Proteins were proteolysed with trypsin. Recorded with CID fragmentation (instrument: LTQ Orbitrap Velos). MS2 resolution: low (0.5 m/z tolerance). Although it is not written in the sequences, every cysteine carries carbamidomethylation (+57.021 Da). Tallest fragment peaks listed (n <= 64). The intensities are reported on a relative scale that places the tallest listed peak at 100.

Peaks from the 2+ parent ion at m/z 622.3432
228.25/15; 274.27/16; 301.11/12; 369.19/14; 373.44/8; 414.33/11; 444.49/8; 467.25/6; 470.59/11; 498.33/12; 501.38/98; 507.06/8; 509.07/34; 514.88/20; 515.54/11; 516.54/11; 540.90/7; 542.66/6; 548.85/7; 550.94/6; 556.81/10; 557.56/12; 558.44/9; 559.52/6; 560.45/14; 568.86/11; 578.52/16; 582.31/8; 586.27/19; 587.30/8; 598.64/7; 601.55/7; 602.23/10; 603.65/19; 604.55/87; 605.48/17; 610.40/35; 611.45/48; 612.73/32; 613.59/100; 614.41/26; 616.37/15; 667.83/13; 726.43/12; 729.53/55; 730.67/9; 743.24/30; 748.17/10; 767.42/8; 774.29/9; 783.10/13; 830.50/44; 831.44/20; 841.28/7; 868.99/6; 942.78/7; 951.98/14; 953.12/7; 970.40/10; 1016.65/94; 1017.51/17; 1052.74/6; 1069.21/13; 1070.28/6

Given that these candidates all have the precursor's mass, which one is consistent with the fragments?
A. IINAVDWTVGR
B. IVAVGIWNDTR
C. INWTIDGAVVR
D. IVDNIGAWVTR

C fits best. A count of matched b and y ions gives 3 for A, 2 for B, 15 for C and 4 for D.

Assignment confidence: 99%
Ion assignments: 228.25 (b2); 274.27 (y2); 373.44 (y3); 414.33 (b3); 444.49 (y4); 498.33 (b4-NH3); 501.38 (y5); 509.07 (y9 2+); 610.40 (b5-H2O); 613.59 (parent-H2O 2+); 616.37 (y6); 726.43 (b6-NH3); 729.53 (y7); 730.67 (y7 M+1); 830.50 (y8); 831.44 (y8 M+1); 1016.65 (y9); 1017.51 (y9 M+1); 1052.74 (b10-NH3)